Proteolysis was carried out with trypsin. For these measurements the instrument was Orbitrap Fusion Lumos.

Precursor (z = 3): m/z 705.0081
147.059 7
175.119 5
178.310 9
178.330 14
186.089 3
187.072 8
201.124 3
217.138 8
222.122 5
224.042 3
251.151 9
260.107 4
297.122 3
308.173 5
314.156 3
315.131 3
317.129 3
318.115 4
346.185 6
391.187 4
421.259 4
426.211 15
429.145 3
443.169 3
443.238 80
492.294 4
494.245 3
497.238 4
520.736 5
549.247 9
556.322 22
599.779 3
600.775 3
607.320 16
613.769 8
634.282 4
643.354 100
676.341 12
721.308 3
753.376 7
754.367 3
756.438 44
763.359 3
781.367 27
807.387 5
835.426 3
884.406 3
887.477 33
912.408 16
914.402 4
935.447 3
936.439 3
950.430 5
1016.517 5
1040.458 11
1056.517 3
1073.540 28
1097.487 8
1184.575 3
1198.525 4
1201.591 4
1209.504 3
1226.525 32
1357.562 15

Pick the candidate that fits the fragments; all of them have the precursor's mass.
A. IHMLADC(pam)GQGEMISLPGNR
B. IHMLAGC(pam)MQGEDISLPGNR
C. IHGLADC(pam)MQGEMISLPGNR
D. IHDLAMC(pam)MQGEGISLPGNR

Candidate C: IHGLADC(pam)MQGEMISLPGNR.

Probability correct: 99%
Ions assigned:
y6 643.354
y4 443.238
y7 756.438
y8 887.477
b11 1226.525
y10 1073.540
b7 781.367
y5 556.322
b8 912.408
b6 607.320
y4-17 426.211
b12 1357.562
b9 1040.458
b2 251.151
b10^2 549.247
b10 1097.487
AD internal 187.072
b11^2 613.769
a7 753.376
y3 346.185
y1 175.119
b9^2 520.736
y4^2 222.122
b3 308.173
y9 1016.517
y11 1201.591
b5 492.294
GEM internal 318.115
MQ internal 260.107
b4 421.259
b7^2 391.187
y11-17 1184.575
b11-17 1209.504
QGE internal 315.131
y10-17 1056.517
IS internal 201.124
MQG internal 317.129
b7-18 763.359
b16^2 884.406
QG internal 186.089
QGE-18 internal 297.122